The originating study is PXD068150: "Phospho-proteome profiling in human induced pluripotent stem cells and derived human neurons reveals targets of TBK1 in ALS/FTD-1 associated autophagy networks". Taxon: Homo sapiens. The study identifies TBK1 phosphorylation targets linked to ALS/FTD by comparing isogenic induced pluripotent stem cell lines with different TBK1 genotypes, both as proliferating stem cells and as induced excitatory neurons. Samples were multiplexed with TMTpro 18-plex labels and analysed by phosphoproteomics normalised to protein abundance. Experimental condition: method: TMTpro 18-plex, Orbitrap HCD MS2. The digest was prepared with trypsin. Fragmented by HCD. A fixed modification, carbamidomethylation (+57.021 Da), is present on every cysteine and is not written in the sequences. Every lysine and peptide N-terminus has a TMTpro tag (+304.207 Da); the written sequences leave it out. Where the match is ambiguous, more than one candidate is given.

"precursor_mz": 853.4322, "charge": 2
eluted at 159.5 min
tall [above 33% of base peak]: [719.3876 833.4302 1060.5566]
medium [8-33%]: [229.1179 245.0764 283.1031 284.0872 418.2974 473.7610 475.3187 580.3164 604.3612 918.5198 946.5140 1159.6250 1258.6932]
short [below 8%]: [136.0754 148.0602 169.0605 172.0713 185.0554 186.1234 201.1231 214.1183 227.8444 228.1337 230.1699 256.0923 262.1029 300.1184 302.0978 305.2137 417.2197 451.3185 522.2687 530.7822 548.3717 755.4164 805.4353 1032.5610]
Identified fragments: y1 +E 148.06, y2 +N 262.10, b1 +L 418.30, b2 +G 475.32, b3 +E 604.36, b4 +D 719.39, b5 +N 833.43, b6 +I 946.51, b7 +N 1060.56, b8 +V 1159.63, b9 +V 1258.69, y2-NH3 245.08, y3-NH3 302.10, a5 805.44, a6 918.52, a7 1032.56, int(GN) 172.07, int(NV-CO) 186.12, int(VE-CO) 201.12, int(NV) 214.12, int(NI) 228.13, int(VE) 229.12, whole tag 305.21
Peptide: LGEDNINVVEGNE 0.99
Modifications: only the fixed ones
Calculated mass: 1704.8491 Da
Mass error: +0.4 ppm
Intensity explained: 74%
Bonds covered: 11 of 12
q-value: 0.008
Organism: Bos taurus
Precursor neutral mass: 1704.850 Da
Cleavage: one end was not made by the enzyme
Stretches of unproven order: E10-G11